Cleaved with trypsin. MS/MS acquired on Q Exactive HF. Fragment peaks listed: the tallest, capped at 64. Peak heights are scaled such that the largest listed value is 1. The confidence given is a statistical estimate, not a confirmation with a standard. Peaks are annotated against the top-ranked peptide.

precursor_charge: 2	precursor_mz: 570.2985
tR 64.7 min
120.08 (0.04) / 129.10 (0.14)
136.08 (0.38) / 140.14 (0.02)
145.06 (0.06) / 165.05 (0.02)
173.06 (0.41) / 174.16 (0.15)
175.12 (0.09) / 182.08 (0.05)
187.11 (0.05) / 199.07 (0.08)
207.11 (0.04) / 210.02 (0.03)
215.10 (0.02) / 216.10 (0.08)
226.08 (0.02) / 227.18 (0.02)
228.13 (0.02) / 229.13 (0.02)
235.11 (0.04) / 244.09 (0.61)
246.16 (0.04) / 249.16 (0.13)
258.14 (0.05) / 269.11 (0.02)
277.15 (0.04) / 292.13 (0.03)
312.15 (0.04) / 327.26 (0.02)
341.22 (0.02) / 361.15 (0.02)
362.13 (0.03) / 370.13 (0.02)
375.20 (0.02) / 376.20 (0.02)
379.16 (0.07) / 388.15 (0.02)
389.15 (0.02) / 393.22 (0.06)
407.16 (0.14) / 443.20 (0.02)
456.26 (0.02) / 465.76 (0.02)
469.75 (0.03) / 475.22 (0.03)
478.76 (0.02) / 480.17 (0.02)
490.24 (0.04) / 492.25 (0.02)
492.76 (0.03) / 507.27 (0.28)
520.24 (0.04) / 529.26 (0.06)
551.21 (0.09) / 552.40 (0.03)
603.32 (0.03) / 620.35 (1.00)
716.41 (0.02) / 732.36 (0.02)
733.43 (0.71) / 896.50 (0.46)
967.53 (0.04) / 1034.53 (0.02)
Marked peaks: 175.12 = y1+ | 246.16 = y2+ | 393.22 = y3+ | 507.27 = y4+ | 620.35 = y5+ | 733.43 = y6+ | 896.50 = y7+ | 967.53 = y8+ | 173.06 = b2+ | 244.09 = b3+ | 407.16 = b4+ | 520.24 = b5+ | 229.13 = y2-NH3+ | 376.20 = y3-NH3+ | 490.24 = y4-NH3+ | 603.32 = y5-NH3+ | 716.41 = y6-NH3+ | 226.08 = b3-H2O+ | 389.15 = b4-H2O+ | 145.06 = a2+ | 216.10 = a3+ | 379.16 = a4+ | 492.25 = a5+ | 207.11 = int AY-CO | 227.18 = int IL | 228.13 = int LN | 235.11 = int AY | 249.16 = int YI-CO | 277.15 = int YI | 292.13 = int GAY | 341.22 = int ILN | 375.20 = int LNF | 120.08 = imm F | 136.08 = imm Y
Candidate sequences:
1) DGAYILNFAR | 0.99
Modifications: none
Calculated mass: 1138.5771 Da
Intensity explained: 81%
Bond coverage: 8 of 9
Observed mass: 1138.582 Da
Order not fixed by the main ion series: D1-G2